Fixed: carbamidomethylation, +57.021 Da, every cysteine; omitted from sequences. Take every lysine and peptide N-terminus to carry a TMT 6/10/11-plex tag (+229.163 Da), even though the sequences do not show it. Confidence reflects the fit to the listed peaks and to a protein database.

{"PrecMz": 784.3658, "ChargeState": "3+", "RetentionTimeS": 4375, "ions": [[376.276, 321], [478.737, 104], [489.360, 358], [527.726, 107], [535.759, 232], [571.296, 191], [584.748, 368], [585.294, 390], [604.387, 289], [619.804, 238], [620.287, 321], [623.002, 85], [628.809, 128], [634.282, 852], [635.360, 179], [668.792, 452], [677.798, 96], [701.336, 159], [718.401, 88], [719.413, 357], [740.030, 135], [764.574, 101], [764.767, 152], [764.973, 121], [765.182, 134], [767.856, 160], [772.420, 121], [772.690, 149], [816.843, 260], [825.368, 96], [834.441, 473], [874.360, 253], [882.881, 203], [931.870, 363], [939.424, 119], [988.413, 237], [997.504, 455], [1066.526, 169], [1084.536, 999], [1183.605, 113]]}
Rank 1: EYIHS(+79.97)DNVSYDDDIK
Conf.: high, 99%
PTMs: phosphorylation on S5 | Molecular formula: C94[13C]8H154N21[15N]2O38P | Calculated monoisotopic mass: 2350.0772 Da | Error: -0.7 ppm | Protein match: Rhoptry protein (PF3D7_1466900, Q8IKG8) | Location: 1146-1160 | Neutral mass: 2350.076 Da | Stretches of unproven order: E1-I3
Labelled peaks: y1 376.276 | b6-H3PO4 2+ 478.737 | y2 489.360 | b6 2+ 527.726 | b7-H3PO4 2+ 535.759 | b7 2+ 584.748 | b8-H3PO4 2+ 585.294 | y3 604.387 | b9-H3PO4 2+ 628.809 | b8 2+ 634.282 | b3 635.360 | b9-H2O 2+ 668.792 | b9 2+ 677.798 | y4 719.413 | b11-H3PO4 2+ 767.856 | b4 772.420 | b11 2+ 816.843 | b12-H3PO4 2+ 825.368 | y5 834.441 | b12 2+ 874.360 | b13-H3PO4 2+ 882.881 | b13 2+ 931.870 | b5 939.424 | b14 2+ 988.413 | y6 997.504 | y7-H2O 1066.526 | y7 1084.536 | y8 1183.605

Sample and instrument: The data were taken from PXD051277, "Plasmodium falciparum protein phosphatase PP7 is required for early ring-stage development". Organism: Plasmodium falciparum 3D7. Sample conditions: strain: 3D7 DiCre PP7-HA:loxP; material: schizonts (saponin-lysed parasite pellet); medium: RPMI 1640 with Albumax II in human erythrocytes; extract: SMOAC phosphopeptide enrichment, basic reversed-phase fractionation; tmt channels: vehicle (DMSO) vs rapamycin-induced PP7 disruption, 5 each; fraction: fraction 4. Digested with trypsin. Instrument: Orbitrap Eclipse (fragmentation by CID).